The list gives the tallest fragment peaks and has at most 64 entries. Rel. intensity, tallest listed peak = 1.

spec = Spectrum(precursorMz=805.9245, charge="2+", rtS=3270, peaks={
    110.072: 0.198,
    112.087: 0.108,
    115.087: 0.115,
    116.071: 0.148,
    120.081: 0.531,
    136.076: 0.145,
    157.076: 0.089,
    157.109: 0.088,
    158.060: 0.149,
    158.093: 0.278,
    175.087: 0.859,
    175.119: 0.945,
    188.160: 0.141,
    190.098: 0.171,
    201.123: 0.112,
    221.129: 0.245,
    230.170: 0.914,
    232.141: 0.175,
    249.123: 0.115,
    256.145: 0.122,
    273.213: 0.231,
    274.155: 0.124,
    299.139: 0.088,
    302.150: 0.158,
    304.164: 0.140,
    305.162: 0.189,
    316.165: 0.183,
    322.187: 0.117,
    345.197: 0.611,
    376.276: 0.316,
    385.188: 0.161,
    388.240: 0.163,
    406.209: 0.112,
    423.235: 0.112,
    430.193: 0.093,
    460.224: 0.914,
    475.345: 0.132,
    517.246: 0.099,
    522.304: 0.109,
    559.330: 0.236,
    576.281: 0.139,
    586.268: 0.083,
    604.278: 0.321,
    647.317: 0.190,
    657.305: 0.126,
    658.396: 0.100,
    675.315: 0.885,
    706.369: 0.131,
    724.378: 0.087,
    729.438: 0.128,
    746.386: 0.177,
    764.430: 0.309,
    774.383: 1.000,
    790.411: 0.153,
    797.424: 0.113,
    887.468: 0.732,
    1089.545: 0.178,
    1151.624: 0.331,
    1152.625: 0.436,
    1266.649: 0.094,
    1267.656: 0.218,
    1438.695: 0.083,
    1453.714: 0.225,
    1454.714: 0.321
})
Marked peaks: 175.119 [y1], 322.187 [y2], 423.235 [y3], 522.304 [y4], 724.378 [y5], 1151.624 [y10], 1266.649 [y11], 345.197 [b1], 460.224 [b2], 517.246 [b3], 604.278 [b4], 675.315 [b5], 774.383 [b6], 887.468 [b7], 1089.545 [b8], 157.109 [y1-H2O], 158.093 [y1-NH3], 305.162 [y2-NH3], 406.209 [y3-NH3], 706.369 [y5-H2O], 586.268 [b4-H2O], 657.305 [b5-H2O], 576.281 [a4], 647.317 [a5], 746.386 [a6], 201.123 [internal VT], 221.129 [internal TF-CO], 249.123 [internal TF], 274.155 [internal W[Oxidation]V-CO], 302.150 [internal W[Oxidation]V], 316.165 [internal IW[Oxidation]], 112.087 [R-NH3 immonium], 120.081 [F immonium], 230.170 [tag ion], 1152.625 [y10 M+1]
Best match: [TMT6plex]-DDGSAVIW[Oxidation]VTFR
Confidence: 90%
Modifications: a TMT 6/10/11-plex tag on the N-terminus and oxidation on W8; Mass error: +2.6 ppm; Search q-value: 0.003; Protein match: Coactosin-like protein (Cotl1, Q9CQI6); Position in protein: 19-30; Species: Mus musculus; Precursor neutral mass: 1609.834 Da

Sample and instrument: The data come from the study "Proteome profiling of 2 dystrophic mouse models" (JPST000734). Sample species: Mus musculus. Sample details: strain: C57BL/6 background; material: tibialis anterior muscle; health: mixed: healthy and Duchenne muscular dystrophy models; multiplexed genotypes: wild type, mdx, mdx52 (3 mice each); fraction: IEF fraction 13. Proteins were proteolysed with trypsin. How were the spectra acquired? On Q Exactive, using HCD.